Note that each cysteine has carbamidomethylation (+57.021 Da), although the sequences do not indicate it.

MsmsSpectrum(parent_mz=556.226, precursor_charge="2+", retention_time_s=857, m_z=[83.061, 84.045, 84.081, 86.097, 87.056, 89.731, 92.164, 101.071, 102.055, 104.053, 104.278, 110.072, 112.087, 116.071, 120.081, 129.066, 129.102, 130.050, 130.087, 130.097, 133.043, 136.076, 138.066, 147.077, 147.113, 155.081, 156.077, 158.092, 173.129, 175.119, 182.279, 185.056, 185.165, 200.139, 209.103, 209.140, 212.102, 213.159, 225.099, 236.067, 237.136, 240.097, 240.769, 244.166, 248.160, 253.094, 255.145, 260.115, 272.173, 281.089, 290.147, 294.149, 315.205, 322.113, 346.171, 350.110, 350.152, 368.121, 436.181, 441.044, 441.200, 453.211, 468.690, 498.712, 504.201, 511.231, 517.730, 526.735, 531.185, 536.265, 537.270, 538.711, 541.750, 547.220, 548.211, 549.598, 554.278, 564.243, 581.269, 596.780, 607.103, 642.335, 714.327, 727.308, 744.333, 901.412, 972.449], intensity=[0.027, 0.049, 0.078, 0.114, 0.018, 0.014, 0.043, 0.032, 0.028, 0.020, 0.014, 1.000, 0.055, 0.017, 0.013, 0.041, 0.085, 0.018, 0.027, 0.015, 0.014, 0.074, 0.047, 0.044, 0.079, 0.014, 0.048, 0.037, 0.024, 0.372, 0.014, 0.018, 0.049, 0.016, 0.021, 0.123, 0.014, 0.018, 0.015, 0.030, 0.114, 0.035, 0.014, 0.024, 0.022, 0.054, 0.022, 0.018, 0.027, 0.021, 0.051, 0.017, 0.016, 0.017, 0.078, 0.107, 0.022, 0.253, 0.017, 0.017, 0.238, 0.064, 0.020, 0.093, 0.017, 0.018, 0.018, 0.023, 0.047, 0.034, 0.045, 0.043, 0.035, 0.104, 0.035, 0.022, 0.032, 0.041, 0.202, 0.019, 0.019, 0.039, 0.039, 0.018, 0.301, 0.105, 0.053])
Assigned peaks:
84.045,imm. Q-NH3
101.071,imm. Q
110.072,imm. H
112.087,imm. R-NH3
136.076,imm. Y
158.092,y1-NH3+
175.119,y1+
225.099,internal DH-CO
253.094,internal DH
290.147,y2+
350.110,b3-H2O+
368.121,b3+
436.181,y3-NH3+
441.200,y6++
453.211,y3+
498.712,y7++
531.185,b4+
547.220,precursor-H2O++
564.243,y4-NH3+
581.269,y4+
727.308,y5-NH3+
744.333,y5+
Best hit: DDHYQYDR [99%]
Modified residues: none
Molecular formula: C47H62N14O18
Theoretical neutral mass: 1110.4367 Da
Explained intensity: 59%
Measured neutral mass: 1110.437 Da
Order not fixed by the main ion series: none
Apparently also in the isolation window: HVMSVHASGDASHTAR (3+, m/z 554.93): b2+ 237.136, b5+ 554.278, y6+ 642.335, y9+ 901.412, y10+ 972.449

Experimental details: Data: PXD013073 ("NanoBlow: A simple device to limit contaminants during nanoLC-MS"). Sample species: Mus musculus. The study tests a simple gas-curtain device (NanoBlow) that keeps contaminant ions out of the mass spectrometer inlet during nanoLC-MS. A mouse brain tryptic digest was injected repeatedly at two peptide loads to follow contaminant build-up and peptide identifications over many injections. Recorded for this sample: material: brain tryptic digest; dose: 100 ng peptide injected. Enzymatic digestion was performed using trypsin. How were the spectra acquired? On Q Exactive, using HCD.